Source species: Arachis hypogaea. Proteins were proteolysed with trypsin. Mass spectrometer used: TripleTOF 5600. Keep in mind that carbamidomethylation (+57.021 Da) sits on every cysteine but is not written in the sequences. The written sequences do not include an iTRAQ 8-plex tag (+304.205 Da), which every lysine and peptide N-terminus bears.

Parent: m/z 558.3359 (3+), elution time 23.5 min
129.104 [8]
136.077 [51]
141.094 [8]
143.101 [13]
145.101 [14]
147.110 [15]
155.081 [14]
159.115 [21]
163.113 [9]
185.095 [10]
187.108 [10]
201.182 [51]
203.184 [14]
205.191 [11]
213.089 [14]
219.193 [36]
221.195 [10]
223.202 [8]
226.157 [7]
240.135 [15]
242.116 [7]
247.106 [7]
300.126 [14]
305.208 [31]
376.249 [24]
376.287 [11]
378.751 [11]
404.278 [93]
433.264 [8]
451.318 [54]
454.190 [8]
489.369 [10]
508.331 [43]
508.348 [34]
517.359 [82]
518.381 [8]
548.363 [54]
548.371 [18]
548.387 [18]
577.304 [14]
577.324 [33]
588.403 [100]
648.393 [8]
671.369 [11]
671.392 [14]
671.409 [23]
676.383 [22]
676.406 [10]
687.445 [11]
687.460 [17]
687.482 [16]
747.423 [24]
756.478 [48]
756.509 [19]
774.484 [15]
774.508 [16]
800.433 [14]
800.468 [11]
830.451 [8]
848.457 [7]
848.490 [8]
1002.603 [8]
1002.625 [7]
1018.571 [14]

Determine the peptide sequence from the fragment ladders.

Neutral mass 1671.986 Da (precursor m/z 558.3359, 3+).

Reading from the C-terminal end, the y series starts at water plus a proton (19.018):
y1 451.318: +432.300 = K(+304.21)
y2 508.348: +57.030 = G
y3 671.409: +163.061 = Y
y4 800.433: +129.024 = E
Gap between the last y ion and the whole peptide (MH+): 872.56 = an unassigned stretch

b series | from N-terminus | start H+ (1.007):
b1 404.278: +403.271 = V with the terminal +304.21
b2 517.359: +113.081 = L/I
b3 588.403: +71.044 = A
b4 687.460: +99.057 = V
b5 774.508: +87.048 = S
b7 1002.603: +228.095 = a gap that fits D + L/I, or E + V, or M + P, or N + N (order open)
Remainder from the last b ion to MH+ minus water: 652.38 = an unassigned stretch

Across the two ladders, b 774.508 to the complement of y 800.433: 99.06 = V

The matched peptide reads VLAVSVEYGK and has a calculated mass of 1672.002 Da. These steps cannot tell L from I.

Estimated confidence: 99%
Marked peaks:
m/z 451.32: y1
m/z 508.35: y2
m/z 671.41: y3
m/z 800.43: y4
m/z 404.28: b1
m/z 517.36: b2
m/z 588.40: b3
m/z 687.46: b4
m/z 774.51: b5
m/z 1002.60: b7
m/z 756.48: b5-H2O
m/z 376.29: a1
m/z 489.37: a2
m/z 187.11: VS internal
m/z 136.08: Y immonium